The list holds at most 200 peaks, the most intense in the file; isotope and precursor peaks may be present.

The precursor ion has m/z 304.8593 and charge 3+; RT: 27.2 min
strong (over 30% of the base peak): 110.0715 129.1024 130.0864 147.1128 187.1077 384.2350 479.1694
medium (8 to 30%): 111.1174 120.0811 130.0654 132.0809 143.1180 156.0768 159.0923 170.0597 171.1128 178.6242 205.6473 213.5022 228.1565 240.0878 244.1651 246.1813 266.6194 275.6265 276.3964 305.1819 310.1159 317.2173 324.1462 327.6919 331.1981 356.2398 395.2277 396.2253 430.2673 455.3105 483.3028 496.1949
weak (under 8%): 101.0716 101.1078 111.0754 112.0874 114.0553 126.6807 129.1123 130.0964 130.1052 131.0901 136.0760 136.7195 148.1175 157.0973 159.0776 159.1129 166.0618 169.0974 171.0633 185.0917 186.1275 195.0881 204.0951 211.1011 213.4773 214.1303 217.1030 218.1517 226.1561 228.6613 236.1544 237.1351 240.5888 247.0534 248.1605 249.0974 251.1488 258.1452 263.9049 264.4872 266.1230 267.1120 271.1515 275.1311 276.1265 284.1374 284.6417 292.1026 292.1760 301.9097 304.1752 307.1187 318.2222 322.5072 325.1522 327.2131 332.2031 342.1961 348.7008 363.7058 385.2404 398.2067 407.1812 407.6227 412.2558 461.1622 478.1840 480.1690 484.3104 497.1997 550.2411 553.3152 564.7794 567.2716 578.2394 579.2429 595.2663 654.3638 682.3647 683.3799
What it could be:
* GRGLVVSPK (high)
Molecular formula: C40H73N13O11 | Mass error: +0.9 ppm | Intensity explained: 35% | Bond coverage: 7 of 8 | Source protein: Thioredoxin-like protein 4A (Txnl4a, P83877) | Location: 126-134 | Precursor neutral mass: 911.556 Da
Fragment ions: 147.1128 y1, 244.1651 y2, 331.1981 y3, 430.2673 y4, 214.1303 b2, 271.1515 b3, 384.2350 b4, 483.3028 b5, 129.1024 y1-H2O, 130.0864 y1-NH3, 226.1561 y2-H2O, 157.0973 y3-H2O^2, 412.2558 y4-H2O, 356.2398 a4, 455.3105 a5, 327.2131 int RGL, 101.1078 K immonium, 112.0874 R-NH3 immonium, 129.1123 R immonium, 131.0901 y1-NH3 isotope, 148.1175 y1 isotope, 332.2031 y3 isotope, 385.2404 b4 isotope, 484.3104 b5 isotope

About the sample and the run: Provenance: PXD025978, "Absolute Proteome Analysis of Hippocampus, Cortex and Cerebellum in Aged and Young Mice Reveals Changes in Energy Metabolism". organism=Mus musculus. The sample: strain: C57BL/10J; extract: SDS lysate, MED FASP LysC and trypsin digest. Digestion of the proteins employed trypsin. Acquired on Q Exactive HF with HCD.